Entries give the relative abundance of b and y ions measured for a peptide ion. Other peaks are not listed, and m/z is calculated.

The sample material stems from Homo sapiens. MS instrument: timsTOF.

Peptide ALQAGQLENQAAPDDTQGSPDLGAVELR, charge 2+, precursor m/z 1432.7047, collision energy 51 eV
417.246	100 [y3],
516.314	36 [y4],
569.304	38 [b6],
644.373	73 [y6],
757.457	41 [y7],
811.431	69 [b8],
969.536	63 [y9],
1053.532	37 [b10],
1195.607	70 [b12]

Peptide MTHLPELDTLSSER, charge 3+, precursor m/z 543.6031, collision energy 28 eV
304.162	41 [y2],
370.154	51 [b3],
391.194	45 [y3],
411.713	66 [b7++],
469.226	49 [b8++],
478.226	100 [y4],
483.238	24 [b4],
519.750	55 [b9++],
573.786	59 [y10++],
576.292	23 [b10++],
580.291	25 [b5],
591.310	92 [y5],
692.357	51 [y6],
698.857	34 [y12++],
709.334	66 [b6],
807.384	44 [y7],
822.418	85 [b7],
920.468	28 [y8],
937.445	38 [b8],
1038.492	18 [b9]

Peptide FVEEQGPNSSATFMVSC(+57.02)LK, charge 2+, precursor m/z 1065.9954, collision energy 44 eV
247.144	45 [b2],
260.197	55 [y2],
505.229	100 [b4],
507.260	75 [y4],
606.328	22 [y5],
633.288	61 [b5],
690.309	33 [b6],
737.368	78 [y6],
884.437	56 [y7],
901.405	58 [b8],
1056.522	28 [y9],
1230.586	28 [y11]

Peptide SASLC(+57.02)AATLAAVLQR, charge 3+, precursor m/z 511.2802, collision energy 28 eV
293.687	65 [y5++],
303.178	50 [y2],
359.193	46 [b4],
416.262	84 [y3],
515.330	84 [y4],
519.223	34 [b5],
586.367	83 [y5],
587.324	50 [y11++],
590.260	23 [b6],
657.404	100 [y6],
661.297	36 [b7],
762.345	60 [b8],
770.488	67 [y7],
871.536	17 [y8],
875.429	21 [b9],
942.573	27 [y9],
946.466	25 [b10],
1013.610	16 [y10],
1017.503	27 [b11]